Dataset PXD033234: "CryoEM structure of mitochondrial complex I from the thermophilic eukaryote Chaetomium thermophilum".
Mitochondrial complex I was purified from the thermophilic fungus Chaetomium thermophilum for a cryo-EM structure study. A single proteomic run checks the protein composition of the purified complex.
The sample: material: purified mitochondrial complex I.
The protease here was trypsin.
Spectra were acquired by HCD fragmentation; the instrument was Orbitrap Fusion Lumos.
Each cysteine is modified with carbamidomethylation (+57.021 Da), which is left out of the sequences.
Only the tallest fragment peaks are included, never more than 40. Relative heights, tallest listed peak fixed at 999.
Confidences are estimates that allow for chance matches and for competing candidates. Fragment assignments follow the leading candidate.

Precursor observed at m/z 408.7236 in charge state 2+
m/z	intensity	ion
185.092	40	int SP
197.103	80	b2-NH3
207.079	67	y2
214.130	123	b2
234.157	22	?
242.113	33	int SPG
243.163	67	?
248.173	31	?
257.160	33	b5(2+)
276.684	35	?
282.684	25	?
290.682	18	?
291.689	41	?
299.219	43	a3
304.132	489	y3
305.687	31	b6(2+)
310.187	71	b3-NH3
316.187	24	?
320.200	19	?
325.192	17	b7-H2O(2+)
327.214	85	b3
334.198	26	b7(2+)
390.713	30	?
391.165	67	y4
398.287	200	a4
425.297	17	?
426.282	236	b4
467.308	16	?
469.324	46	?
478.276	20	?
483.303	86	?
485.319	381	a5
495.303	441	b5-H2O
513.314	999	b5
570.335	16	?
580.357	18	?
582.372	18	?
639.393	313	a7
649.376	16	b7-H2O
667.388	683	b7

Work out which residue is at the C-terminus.
Methionine (M).

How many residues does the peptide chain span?
It contains 8 residues.

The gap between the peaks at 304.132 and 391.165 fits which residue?
The observed gap, 87.033, agrees with the residue mass of serine (S), 87.032.

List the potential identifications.
#1 GRLVSPGM (prob. 0.99)

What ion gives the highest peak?
Ion: b5. m/z: 513.314. Corresponds to the first 5 residues (GRLVS), charge 1+.